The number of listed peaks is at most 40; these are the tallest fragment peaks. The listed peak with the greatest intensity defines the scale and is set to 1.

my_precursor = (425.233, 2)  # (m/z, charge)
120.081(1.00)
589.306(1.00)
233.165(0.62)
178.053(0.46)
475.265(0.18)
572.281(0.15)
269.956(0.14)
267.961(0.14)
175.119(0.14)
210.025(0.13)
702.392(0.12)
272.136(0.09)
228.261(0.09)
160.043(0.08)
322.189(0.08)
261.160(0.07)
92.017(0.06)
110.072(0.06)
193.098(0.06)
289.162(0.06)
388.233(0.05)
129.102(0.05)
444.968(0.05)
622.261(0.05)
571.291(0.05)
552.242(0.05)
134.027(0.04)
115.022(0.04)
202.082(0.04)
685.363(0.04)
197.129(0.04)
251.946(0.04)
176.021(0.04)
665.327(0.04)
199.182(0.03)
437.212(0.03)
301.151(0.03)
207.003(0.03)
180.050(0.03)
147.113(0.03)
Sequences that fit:
1. FINSVNR [99%]
Elemental formula: C37H60N12O11 | Monoisotopic mass: 848.4505 Da | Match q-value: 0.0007 | Stretches of unproven order: none
Assignments: 120.081 = imm F | 175.119 = y1 | 202.082 = int NS | 233.165 = a2 | 261.160 = b2 | 272.136 = y2-NH3 | 289.162 = y2 | 301.151 = int NSV | 388.233 = y3 | 475.265 = y4 | 571.291 = y5-H2O | 572.281 = y5-NH3 | 589.306 = y5 | 685.363 = y6-NH3 | 702.392 = y6

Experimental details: Sample organism: Temnothorax nylanderi. Cleavage enzyme: trypsin. The instrument was Q Exactive HF, and the fragmentation method was HCD.